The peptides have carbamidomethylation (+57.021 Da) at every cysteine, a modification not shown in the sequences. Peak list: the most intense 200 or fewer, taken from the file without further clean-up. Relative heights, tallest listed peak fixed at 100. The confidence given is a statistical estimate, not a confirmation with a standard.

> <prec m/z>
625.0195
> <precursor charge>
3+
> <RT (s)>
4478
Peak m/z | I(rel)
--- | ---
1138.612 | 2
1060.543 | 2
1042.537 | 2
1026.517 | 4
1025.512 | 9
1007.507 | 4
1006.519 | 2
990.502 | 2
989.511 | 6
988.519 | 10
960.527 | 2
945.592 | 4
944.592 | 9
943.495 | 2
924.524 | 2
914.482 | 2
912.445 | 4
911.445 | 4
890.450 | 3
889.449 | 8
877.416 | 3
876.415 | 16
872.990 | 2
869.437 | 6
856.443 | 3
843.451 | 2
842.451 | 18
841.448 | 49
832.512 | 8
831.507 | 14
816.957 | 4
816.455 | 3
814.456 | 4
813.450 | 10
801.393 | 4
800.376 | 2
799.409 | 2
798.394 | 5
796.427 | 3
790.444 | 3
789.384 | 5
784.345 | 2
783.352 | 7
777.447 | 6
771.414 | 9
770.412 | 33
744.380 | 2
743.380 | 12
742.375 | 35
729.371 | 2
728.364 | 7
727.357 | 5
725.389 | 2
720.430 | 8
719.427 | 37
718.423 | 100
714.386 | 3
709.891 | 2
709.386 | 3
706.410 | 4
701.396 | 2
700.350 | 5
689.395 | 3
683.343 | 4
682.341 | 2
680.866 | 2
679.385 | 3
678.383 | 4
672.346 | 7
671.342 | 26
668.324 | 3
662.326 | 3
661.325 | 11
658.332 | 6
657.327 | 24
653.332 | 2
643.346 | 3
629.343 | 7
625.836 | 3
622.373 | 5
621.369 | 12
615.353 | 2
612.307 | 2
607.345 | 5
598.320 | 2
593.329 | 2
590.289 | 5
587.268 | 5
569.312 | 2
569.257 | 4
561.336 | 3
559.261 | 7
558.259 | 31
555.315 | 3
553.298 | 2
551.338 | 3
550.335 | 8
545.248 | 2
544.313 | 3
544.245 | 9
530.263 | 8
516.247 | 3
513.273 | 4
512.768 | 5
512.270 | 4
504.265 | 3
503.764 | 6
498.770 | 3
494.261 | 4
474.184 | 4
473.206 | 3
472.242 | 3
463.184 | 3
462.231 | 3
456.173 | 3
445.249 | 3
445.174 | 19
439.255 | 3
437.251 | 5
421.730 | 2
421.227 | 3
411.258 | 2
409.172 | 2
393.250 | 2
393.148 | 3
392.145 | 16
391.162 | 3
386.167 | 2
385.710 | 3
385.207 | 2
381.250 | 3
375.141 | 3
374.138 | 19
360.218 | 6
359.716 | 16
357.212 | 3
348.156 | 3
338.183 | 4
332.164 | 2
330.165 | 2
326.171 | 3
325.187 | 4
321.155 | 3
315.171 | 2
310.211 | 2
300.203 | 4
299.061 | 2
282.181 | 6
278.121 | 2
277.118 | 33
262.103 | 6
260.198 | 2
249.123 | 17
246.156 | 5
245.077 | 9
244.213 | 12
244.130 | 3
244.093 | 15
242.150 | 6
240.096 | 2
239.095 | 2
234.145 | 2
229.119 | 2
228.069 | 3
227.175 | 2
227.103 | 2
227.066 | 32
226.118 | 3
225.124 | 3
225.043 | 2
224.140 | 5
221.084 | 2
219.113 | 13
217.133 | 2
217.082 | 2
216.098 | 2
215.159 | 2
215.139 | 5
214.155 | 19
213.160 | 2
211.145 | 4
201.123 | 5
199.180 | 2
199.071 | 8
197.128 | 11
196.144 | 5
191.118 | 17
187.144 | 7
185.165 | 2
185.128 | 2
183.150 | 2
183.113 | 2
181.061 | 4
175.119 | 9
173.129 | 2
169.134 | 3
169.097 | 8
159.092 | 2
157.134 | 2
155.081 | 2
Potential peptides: {"QLTIDDDKLIPALVYR": "99%"}
Elemental formula: C85H141N21O26
Share of listed intensity explained: 33%
Taxon: Entamoeba histolytica
Measured neutral mass: 1872.037 Da
Residues the ladder does not order: T3-I4, D5-K8
Annotation:
- 175.119: y1
- 214.155: a2
- 215.159: a2 isotope
- 224.140: b2-H2O
- 225.124: b2-NH3
- 242.150: b2
- 282.181: internal-IPA
- 321.155: y2-NH3
- 325.187: b3-H2O
- 326.171: b3-NH3
- 330.165: internal-TID
- 338.183: y2
- 357.212: internal-DKL
- 359.716: y6++
- 360.218: y6++ isotope
- 381.250: internal-PALV
- 437.251: y3
- 439.255: b4-NH3
- 472.242: internal-DDKL
- 474.184: internal-DDDK
- 512.768: b9-H2O++
- 513.273: b9-H2O++ isotope
- 544.313: internal-PALVY
- 550.335: y4
- 551.338: y4 isotope
- 553.298: b5-H2O
- 569.312: b10-H2O++
- 621.369: y5
- 622.373: y5 isotope
- 668.324: b6-H2O
- 701.396: y6-NH3
- 709.386: y12++
- 709.891: y12++ isotope
- 718.423: y6
- 719.427: y6 isotope
- 720.430: y6 2nd isotope
- 783.352: b7-H2O
- 816.455: y14++
- 816.957: y14++ isotope
- 831.507: y7
- 832.512: y7 isotope
- 841.448: b15-NH3++
- 872.990: y15++
- 911.445: b8-H2O
- 912.445: b8-H2O isotope
- 944.592: y8
- 945.592: y8 isotope
- 1025.512: b9-NH3
- 1026.517: b9-NH3 isotope
- 1042.537: b9

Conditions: Taxonomy: Entamoeba histolytica HM-1:IMSS. The sample: strain: HM-1:IMSS; material: trophozoites; genotype: empty vector (pEhEx-HA mock); treatment: DSP crosslinking; medium: BIS medium; extract: anti-HA co-immunoprecipitation eluate. Proteolysis: trypsin. Instrument: Orbitrap Fusion Lumos.